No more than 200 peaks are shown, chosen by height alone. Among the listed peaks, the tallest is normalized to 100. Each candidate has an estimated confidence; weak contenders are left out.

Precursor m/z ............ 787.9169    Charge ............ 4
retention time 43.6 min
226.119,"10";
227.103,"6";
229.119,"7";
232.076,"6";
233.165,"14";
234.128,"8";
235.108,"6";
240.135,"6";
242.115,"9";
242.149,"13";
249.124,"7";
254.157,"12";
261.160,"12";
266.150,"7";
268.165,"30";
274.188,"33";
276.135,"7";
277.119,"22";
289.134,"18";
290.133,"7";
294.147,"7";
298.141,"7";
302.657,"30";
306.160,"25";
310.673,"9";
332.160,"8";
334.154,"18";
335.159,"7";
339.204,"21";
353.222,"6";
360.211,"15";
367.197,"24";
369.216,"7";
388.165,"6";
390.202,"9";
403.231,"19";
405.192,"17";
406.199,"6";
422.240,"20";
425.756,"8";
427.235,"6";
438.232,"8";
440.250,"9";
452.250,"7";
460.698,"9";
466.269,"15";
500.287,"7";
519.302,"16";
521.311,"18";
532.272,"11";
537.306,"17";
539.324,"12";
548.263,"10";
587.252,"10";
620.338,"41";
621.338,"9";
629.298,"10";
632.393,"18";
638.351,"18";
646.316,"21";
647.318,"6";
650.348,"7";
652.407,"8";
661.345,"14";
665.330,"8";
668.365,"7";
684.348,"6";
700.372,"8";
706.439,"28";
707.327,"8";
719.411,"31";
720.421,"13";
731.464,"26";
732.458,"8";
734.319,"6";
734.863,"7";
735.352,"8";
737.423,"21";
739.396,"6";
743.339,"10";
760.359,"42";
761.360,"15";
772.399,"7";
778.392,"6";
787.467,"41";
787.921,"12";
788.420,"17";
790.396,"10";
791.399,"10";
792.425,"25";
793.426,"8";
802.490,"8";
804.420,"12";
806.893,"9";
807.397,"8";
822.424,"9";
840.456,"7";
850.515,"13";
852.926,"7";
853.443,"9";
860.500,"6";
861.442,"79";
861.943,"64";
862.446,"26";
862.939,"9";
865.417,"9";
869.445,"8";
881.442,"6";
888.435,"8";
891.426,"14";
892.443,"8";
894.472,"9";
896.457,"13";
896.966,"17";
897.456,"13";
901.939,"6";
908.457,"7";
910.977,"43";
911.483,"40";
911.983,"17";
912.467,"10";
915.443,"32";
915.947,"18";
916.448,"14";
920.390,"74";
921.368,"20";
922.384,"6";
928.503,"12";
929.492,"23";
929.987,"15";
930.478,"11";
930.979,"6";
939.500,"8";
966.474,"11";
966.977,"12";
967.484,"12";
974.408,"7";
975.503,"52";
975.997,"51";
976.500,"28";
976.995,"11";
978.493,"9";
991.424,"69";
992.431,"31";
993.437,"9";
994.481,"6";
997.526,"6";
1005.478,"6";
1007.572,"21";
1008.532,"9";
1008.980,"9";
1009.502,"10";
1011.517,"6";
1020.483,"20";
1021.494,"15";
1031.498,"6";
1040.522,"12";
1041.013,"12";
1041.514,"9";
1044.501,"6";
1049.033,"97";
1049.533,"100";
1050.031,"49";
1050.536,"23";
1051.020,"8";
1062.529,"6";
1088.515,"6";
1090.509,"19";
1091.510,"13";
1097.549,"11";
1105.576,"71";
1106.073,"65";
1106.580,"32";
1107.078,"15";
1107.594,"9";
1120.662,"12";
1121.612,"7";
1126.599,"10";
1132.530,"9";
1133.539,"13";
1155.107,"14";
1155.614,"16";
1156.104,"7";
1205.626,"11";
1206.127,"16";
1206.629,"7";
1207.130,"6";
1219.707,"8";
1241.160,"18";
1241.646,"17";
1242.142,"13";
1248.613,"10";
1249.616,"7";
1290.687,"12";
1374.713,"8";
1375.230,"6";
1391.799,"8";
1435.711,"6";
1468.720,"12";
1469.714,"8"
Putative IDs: {"TTPTPAVATVIFEVPRPPAIVAC[Carbamidomethyl]NNEEVR": 0.99}
Modifications: carbamidomethylation on C23
Calculated monoisotopic mass: 3147.6387 Da
Precursor error: -0.1 ppm
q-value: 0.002
Source protein: Protein F37C4.5 (A0A068YA85)
Taxon: Echinococcus multilocularis
Observed mass: 3147.638 Da
Cleavage: one end was not made by the enzyme
Order taken from the database: T1-A6, P15-R16, P17-V21, V28-R29
Assignments: 274.188 = y_2 | 403.231 = y_3 | 532.272 = y_4 | 646.316 = y_5 | 760.359 = y_6 | 920.390 = y_7 | 460.698 = y_7²⁺ | 991.424 = y_8 | 1468.720 = y_13 | 734.863 = y_13²⁺ | 861.442 = y_15²⁺ | 910.977 = y_16²⁺ | 975.503 = y_17²⁺ | 1049.033 = y_18²⁺ | 1105.576 = y_19²⁺ | 1155.107 = y_20²⁺ | 1205.626 = y_21²⁺ | 1241.160 = y_22²⁺ | 1290.687 = y_23²⁺ | 668.365 = b_7 | 739.396 = b_8 | 743.339 = y_6-NH3 | 974.408 = y_8-NH3 | 852.926 = y_15-NH3²⁺ | 1040.522 = y_18-NH3²⁺ | 650.348 = b_7-H2O | 787.921 = prec⁴⁺ | 229.119 = internal EV | 232.076 = internal AC[Carbamidomethyl] | 233.165 = internal IF-CO | 242.149 = internal AVA | 249.124 = internal FE-CO | 261.160 = internal IF | 266.150 = internal PPA | 268.165 = internal PAV | 277.119 = internal FE | 339.204 = internal PAVA | 367.197 = internal PTPA | 369.216 = internal TPAV | 390.202 = internal IFE | 440.250 = internal PAVAT | 466.269 = internal PTPAV | 519.302 = internal PRPPA | 537.306 = internal PTPAVA | 632.393 = internal PRPPAI | 647.318 = y_5+i | 761.360 = y_6+i | 861.943 = y_15²⁺+i | 862.446 = y_15²⁺+2i | 911.483 = y_16²⁺+i | 911.983 = y_16²⁺+2i | 975.997 = y_17²⁺+i | 976.500 = y_17²⁺+2i | 976.995 = y_17²⁺+3i | 992.431 = y_8+i | 993.437 = y_8+2i | 1049.533 = y_18²⁺+i | 1050.031 = y_18²⁺+2i | 1050.536 = y_18²⁺+3i | 1106.073 = y_19²⁺+i | 1106.580 = y_19²⁺+2i | 1107.078 = y_19²⁺+3i | 1155.614 = y_20²⁺+i | 1206.127 = y_21²⁺+i | 1206.629 = y_21²⁺+2i | 1207.130 = y_21²⁺+3i | 1469.714 = y_13+i

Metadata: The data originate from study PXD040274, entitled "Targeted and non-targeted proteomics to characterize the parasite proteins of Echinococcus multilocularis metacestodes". Sample from Echinococcus multilocularis. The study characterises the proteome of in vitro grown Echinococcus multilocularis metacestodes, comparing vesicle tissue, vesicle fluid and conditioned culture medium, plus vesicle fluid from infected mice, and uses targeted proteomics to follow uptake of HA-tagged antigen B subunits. Sample details: material: metacestode vesicle tissue; method: nanoLC C18, Q Exactive, data-dependent label-free. Peptides were generated by digestion with trypsin. Fragmented using HCD.